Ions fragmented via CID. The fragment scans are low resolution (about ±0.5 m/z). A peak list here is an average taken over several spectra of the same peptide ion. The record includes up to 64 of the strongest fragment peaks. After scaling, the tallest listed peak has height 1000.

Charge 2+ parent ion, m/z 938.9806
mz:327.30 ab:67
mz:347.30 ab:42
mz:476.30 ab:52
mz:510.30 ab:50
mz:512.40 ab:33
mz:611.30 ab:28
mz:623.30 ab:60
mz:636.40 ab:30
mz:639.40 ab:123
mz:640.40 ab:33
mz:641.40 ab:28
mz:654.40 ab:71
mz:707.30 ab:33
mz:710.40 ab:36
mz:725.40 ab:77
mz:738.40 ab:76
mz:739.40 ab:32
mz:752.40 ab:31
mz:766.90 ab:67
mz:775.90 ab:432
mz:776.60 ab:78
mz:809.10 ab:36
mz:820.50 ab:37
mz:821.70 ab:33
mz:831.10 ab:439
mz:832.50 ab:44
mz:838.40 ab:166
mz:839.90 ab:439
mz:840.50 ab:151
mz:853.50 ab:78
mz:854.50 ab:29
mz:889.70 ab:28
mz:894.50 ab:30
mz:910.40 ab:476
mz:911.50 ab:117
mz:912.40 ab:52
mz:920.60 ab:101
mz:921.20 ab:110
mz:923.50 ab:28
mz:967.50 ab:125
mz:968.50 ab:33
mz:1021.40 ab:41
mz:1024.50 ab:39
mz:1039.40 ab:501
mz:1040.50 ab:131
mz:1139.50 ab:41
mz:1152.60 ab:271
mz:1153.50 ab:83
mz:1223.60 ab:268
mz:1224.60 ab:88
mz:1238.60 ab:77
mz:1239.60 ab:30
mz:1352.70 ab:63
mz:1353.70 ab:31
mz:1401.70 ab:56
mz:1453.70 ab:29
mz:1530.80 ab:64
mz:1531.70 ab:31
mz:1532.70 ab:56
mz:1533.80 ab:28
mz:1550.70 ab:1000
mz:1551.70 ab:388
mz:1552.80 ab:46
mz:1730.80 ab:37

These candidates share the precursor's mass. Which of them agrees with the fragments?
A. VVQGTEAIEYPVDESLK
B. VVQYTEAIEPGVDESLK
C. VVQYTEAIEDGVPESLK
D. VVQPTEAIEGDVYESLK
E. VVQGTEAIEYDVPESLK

The answer is D, VVQPTEAIEGDVYESLK. Compare the matched b and y ions: 10 for A, 10 for B, 10 for C, 26 for D and 10 for E.

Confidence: confident
What each peak is:
y14 1550.70
y9 1039.40
y8 910.40
y15(2+) 839.90
y15-H2O(2+) 831.10
y14(2+) 775.90
y14 iso1 1551.70
y10 1152.60
y11 1223.60
b8 838.40
y9 iso1 1040.50
b9 967.50
y5 639.40
y8 iso1 911.50
y11 iso1 1224.60
y10 iso1 1153.50
y7 853.50
b7 725.40
b12 1238.60
y6 738.40
b6 654.40
b3 327.30
y14-H2O(2+) 766.90
b14 1530.80
y12 1352.70
b13 1401.70
y14-H2O 1532.70
y4 476.30
y3 347.30
y9-H2O 1021.40
b11 1139.50
b10 1024.50
b8-H2O 820.50
b16 1730.80
b9 iso1 968.50
y5 iso1 640.40
b7-H2O 707.30
y6 iso1 739.40
b14 iso1 1531.70
y12 iso1 1353.70
b6-H2O 636.40
b12 iso1 1239.60
y13 1453.70
y7 iso1 854.50